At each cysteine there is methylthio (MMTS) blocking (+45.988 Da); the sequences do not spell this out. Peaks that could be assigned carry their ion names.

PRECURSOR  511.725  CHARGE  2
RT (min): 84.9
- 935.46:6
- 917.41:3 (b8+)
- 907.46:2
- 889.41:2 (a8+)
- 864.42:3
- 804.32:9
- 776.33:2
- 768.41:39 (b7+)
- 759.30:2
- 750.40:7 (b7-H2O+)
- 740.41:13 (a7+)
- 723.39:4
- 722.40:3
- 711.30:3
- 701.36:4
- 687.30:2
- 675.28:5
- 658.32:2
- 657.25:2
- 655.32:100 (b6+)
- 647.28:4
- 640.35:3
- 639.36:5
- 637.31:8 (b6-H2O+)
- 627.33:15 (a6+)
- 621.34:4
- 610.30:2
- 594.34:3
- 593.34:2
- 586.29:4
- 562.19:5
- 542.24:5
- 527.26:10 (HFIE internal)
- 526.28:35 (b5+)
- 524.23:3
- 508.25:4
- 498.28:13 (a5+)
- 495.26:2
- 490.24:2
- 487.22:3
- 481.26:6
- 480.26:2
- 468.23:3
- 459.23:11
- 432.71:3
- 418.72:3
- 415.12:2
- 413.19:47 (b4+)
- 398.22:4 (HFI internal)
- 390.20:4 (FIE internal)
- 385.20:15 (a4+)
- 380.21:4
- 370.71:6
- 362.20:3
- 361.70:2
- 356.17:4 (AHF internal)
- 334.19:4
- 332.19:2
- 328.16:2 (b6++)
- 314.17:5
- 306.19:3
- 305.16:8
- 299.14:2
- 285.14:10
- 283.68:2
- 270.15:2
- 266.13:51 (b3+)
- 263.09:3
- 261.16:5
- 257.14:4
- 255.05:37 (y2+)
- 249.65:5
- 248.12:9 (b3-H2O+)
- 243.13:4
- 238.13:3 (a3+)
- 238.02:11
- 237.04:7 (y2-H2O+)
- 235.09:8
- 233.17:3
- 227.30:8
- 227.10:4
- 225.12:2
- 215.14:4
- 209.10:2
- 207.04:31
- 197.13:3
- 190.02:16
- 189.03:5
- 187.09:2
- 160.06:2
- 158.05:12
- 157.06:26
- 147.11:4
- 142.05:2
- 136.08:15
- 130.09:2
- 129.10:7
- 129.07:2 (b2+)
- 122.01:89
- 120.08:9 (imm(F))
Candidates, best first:
- GAHFIELCS - firm
PTMs: only the fixed ones; Intensity explained: 49%; Cleavages seen: 7 of 8; Residues whose order the peaks leave open: G1-A2

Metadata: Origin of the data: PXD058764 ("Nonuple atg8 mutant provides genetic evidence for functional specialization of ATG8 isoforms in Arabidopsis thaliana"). The specimen is from Arabidopsis thaliana. Experimental condition: strain: Col-0; material: seedlings, 7-day-old; extract: streptavidin pull-down of biotinylated proteins, on-bead trypsin digest. Peptides were generated by digestion with trypsin. Instrument = Orbitrap Exploris 480; fragmentation = HCD.